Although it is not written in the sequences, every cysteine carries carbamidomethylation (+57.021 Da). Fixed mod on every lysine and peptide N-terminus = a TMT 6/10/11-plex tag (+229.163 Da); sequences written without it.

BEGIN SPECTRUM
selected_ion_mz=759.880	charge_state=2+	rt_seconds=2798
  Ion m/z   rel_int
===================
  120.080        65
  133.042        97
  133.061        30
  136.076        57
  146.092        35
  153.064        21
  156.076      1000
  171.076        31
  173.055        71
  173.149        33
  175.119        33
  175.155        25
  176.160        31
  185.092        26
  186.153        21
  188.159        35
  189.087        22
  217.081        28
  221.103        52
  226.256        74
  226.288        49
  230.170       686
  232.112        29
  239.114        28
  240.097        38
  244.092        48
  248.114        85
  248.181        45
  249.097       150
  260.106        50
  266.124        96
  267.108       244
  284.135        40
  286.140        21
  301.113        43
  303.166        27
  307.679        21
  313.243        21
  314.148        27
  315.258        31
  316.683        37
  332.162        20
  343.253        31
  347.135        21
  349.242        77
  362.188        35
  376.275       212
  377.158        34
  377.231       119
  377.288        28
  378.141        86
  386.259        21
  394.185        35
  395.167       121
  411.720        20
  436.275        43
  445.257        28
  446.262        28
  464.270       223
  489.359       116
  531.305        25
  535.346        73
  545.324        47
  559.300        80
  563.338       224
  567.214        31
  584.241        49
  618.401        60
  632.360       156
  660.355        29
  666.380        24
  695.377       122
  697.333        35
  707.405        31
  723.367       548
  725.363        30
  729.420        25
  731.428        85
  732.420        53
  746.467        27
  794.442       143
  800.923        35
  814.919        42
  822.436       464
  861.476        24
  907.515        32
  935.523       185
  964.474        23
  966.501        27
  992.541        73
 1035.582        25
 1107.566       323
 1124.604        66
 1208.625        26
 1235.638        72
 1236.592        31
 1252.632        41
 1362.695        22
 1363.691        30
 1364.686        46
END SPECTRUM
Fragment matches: 156.076 is y1 +H, 284.135 is y2 +Q, 584.241 is y5 +GDQ, 697.333 is y6 +L, 464.270 is b2 +FS, 563.338 is b3 +V, 723.367 is b4 +C, 822.436 is b5 +V, 935.523 is b6 +L, 992.541 is b7 +G, 1107.566 is b8 +D, 1235.638 is b9 +Q, 1363.691 is b10 +Q, 266.124 is y2-H2O, 267.108 is y2-NH3, 394.185 is y3-H2O, 395.167 is y3-NH3, 567.214 is y5-NH3, 446.262 is b2-H2O, 545.324 is b3-H2O, 349.242 is a1, 436.275 is a2, 535.346 is a3, 695.377 is a4, 794.442 is a5, 173.055 is GD internal, 232.112 is VC-CO internal, 244.092 is DQ internal, 260.106 is VC internal, 286.140 is LGD internal, 301.113 is GDQ internal, 347.135 is SVC internal, 120.080 is imm(F), 133.042 is imm(C(cam)), 230.170 is cleaved tag, 1364.686 is b10 isotope
First choice: FSVCVLGDQQH (very strong)
Molecular formula: C63[13C]4H104N17[15N]O20S | Monoisotopic mass: 1517.7500 Da | Intensity explained: 66% | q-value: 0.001 | Source protein: Large ribosomal subunit protein uL1 (RPL10A, P62906) | Residues: 63-73 | Specificity: one end was not made by the enzyme | Order not shown by the fragments: F1-S2

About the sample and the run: Biological source: Homo sapiens. Sample conditions: strain: SaOS-2; material: osteosarcoma cells; tmt mix: MST4 overexpression and empty vector control, three replicates each. Proteins were digested with trypsin. Spectra were acquired by HCD fragmentation; the instrument was Orbitrap Fusion.